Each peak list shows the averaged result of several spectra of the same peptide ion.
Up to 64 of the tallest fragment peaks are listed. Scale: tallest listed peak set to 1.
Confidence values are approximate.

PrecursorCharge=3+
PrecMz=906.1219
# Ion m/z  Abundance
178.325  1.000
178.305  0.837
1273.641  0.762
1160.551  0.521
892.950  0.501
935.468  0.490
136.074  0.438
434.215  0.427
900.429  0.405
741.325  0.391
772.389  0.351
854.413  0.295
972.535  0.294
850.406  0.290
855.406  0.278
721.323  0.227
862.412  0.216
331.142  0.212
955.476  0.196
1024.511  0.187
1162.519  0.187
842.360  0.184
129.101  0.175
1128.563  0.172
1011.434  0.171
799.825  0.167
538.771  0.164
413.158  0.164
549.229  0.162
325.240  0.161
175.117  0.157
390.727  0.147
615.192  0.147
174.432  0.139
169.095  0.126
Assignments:
175.117	y1
434.215	y4
721.323	y7
1273.641	y13
741.325	b7
854.413	b8
1024.511	b10
900.429	precursor-NH3 3+
136.074	immonium Y
855.406	b8 isotope
Ranked matches:
1) FHANEAAIVAQAGYPAAVTIATN[Deamidated]MAGR (highly likely, 90%)
Mods: deamidation on N23
Formula: C119H186N34O37S
Theoretical neutral mass: 2715.3439 Da
Intensity explained: 33%
Backbone bonds with an ion: 7 of 26
Protein: Protein translocase subunit SecA (secA, P10408)
Stretches of unproven order: F1-A7, V9-A10, Q11-Y14, P15-I20, A21-N23, M24-G26

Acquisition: The sample derives from Escherichia coli. Fragmented by HCD.